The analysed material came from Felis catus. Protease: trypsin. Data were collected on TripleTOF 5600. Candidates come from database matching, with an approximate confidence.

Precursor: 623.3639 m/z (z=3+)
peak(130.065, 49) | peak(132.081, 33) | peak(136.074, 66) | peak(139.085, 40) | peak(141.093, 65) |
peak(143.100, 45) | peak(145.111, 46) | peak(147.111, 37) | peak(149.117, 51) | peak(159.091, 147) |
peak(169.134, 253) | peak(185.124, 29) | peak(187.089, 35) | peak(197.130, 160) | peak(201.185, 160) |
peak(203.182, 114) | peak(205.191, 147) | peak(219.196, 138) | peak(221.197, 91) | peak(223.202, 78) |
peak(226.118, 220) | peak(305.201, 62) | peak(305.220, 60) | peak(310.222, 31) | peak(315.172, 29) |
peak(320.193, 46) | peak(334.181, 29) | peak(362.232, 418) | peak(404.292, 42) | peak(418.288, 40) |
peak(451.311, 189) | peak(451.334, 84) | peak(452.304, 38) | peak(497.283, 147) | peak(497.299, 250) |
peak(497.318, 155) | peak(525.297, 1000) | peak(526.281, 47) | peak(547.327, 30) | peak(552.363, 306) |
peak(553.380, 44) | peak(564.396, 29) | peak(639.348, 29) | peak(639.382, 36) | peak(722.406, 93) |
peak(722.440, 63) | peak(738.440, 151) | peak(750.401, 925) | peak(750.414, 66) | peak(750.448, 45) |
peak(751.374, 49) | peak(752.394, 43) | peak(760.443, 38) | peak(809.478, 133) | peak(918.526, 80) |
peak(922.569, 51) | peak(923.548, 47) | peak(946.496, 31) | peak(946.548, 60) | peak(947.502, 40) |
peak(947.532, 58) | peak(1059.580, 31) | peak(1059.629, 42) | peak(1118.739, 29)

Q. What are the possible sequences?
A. (+304.21)-GYPQPVIAWTK(+304.21) (99%)

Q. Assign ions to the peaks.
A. y1 at 451.311 | y2 at 552.363 | y3 at 738.440 | y4 at 809.478 | y5 at 922.569 | b1 at 362.232 | b2 at 525.297 | b4 at 750.414 | b6 at 946.548 | b7 at 1059.629 | a2 at 497.299 | a6 at 918.526 | immonium Y at 136.074 | immonium W at 159.091

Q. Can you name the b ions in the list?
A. b1, b2, b4, b6 and b7.

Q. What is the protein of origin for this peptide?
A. Peroxidasin (PXDN, A0ABI7VQP0), residues 675 to 685.

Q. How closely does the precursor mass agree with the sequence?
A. Theoretical m/z = 623.3679, thus error = -6.3 ppm.

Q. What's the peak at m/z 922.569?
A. m/z: 922.569 | Ion: y5 | Description: the last 5 residues (IAWTK), charge 1+